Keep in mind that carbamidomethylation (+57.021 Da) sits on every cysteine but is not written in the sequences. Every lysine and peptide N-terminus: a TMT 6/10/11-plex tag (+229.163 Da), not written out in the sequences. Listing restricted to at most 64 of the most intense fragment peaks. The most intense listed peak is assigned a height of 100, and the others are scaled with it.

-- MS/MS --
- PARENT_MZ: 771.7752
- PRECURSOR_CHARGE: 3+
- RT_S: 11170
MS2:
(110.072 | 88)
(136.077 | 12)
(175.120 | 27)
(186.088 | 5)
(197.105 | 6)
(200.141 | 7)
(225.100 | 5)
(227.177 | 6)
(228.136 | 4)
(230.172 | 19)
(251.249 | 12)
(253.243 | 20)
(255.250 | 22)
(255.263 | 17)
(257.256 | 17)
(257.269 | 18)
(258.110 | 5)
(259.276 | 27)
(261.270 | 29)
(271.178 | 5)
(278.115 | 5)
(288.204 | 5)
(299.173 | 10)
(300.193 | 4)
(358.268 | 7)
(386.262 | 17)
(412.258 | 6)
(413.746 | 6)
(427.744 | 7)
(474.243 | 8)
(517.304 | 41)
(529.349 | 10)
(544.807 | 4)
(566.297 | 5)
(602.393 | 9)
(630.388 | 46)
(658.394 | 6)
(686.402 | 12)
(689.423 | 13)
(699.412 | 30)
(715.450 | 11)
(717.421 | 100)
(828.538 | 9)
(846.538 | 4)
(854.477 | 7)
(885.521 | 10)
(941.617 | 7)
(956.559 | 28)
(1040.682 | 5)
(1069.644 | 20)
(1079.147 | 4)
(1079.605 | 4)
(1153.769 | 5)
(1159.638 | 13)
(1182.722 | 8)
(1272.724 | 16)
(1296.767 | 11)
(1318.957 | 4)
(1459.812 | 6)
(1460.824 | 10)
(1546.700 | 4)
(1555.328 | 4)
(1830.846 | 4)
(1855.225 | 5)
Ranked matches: {"GVMLSHYNIIANIEQLIR": "confident, 99%"}
Mods: only the fixed ones | Calculated monoisotopic mass: 2312.2878 Da | Error: +6.9 ppm | Cleavages seen: 14 of 17 | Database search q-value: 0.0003 | Organism: Mytilus galloprovincialis | Measured neutral mass: 2312.304 Da | Residues whose order the peaks leave open: G1-V2, N12-I13, Q15-L16
Annotated peaks:
b_5 717.42
imm(H) 110.07
b_4 630.39
b_3 517.30
b_5-H2O 699.41
y_8 956.56
y_1 175.12
y_9 1069.64
intact tag 230.17
b_2 386.26
a_5 689.42
imm(Y) 136.08
y_11 1296.77
y_4 529.35
y_7 885.52
int(IAN) 299.17
a_4 602.39
y_10 1182.72
int(NI-CO) 200.14
b_6++ 427.74
b_6 854.48
a_2 358.27
int(SH-CO) 197.11
y_5 658.39
int(II) 227.18
int(NIIA) 412.26
b_8++ 566.30
int(SH) 225.10
int(YN) 278.12
int(AN) 186.09
y_2 288.20
y_2-NH3 271.18
int(EQ) 258.11
int(NI) 228.14

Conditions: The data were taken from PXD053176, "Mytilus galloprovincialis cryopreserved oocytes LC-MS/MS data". The sample analysed here came from Mytilus galloprovincialis. Recorded for this sample: material: oocytes; multiplexed conditions: seawater control, DMSO 1.5 M, ethylene glycol 1.5 M, each cryoprotectant with flash freezing or monitored slow freezing; fraction: 8. Enzymatic digestion was performed using trypsin. Mass spectrometer used: LTQ Orbitrap Elite.